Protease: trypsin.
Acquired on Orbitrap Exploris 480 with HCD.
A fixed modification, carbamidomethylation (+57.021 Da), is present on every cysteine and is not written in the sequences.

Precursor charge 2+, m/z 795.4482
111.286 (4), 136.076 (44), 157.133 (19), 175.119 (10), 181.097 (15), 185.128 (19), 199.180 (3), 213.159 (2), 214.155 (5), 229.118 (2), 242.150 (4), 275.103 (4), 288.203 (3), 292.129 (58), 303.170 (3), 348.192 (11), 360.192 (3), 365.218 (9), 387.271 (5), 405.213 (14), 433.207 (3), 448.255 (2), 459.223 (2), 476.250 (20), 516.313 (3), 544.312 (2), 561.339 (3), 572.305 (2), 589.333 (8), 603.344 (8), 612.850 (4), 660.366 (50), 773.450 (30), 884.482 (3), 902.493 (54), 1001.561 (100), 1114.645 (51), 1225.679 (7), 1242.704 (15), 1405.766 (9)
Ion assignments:
- y1, 175.119
- y2, 288.203
- y3, 387.271
- y4, 516.313
- y5, 603.344
- y6, 660.366
- y7, 773.450
- y8, 902.493
- y9, 1001.561
- y10, 1114.645
- y11, 1242.704
- y12, 1405.766
- b2, 185.128
- b3, 348.192
- b4, 476.250
- b5, 589.333
- y8-H2O, 884.482
- y11-NH3, 1225.679
- y11-H2O 2+, 612.850
- b4-NH3, 459.223
- b5-NH3, 572.305
- a2, 157.133
- a4, 448.255
- a5, 561.339
- internal IV, 213.159
- internal QI-CO, 214.155
- internal VE, 229.118
- internal QI, 242.150
- internal YQ, 292.129
- internal IYQ, 405.213
- Y immonium, 136.076
Top candidate: AIYQIVEIGSEVLR
Reliability: 0.99
Alternatives: none
Mods: none; Precursor mass error: -0.4 ppm; Bond coverage: 12 of 13; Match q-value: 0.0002